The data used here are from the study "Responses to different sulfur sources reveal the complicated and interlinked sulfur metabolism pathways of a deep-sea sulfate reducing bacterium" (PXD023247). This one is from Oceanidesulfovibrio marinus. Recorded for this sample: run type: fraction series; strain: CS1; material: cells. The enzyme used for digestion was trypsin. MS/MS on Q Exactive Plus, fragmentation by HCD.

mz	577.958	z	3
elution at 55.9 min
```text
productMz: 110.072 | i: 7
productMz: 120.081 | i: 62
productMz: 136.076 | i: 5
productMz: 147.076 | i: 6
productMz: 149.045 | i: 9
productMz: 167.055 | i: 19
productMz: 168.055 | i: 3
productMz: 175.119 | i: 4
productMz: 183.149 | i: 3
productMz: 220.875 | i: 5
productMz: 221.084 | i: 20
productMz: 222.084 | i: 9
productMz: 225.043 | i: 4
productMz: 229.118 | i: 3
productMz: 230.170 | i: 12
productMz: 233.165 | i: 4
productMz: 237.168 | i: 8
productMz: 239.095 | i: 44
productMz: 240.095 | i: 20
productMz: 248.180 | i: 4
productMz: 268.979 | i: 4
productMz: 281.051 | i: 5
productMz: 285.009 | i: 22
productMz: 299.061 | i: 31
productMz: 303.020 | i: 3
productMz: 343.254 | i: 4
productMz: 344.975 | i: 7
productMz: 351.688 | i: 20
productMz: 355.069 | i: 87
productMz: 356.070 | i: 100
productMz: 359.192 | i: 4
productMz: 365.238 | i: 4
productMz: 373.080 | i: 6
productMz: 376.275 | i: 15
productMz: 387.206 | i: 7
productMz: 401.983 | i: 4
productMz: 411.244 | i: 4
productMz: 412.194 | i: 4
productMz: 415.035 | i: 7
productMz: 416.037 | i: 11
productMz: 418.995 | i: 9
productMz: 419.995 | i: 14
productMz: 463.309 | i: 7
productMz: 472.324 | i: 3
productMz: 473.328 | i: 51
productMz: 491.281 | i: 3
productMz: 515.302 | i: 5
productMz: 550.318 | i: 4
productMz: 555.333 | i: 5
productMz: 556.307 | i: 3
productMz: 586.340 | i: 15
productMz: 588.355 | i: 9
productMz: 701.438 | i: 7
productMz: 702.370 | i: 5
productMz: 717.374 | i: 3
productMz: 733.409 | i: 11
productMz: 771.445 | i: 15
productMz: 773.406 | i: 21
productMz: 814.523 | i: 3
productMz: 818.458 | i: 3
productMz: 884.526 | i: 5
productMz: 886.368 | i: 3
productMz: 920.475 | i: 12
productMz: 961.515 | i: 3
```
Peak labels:
120.081 → imm(F)
586.340 → b4
230.170 → whole tag
733.409 → b5
110.072 → imm(H)
147.076 → y1
515.302 → b3
412.194 → y4
886.368 → y8
961.515 → b7
Interpretation: [TMT6plex]-DVAAFLDVMEHGAQ
Confidence: low, 50%
Alternatives: other - low, 50%
Precursor neutral mass: 1730.852 Da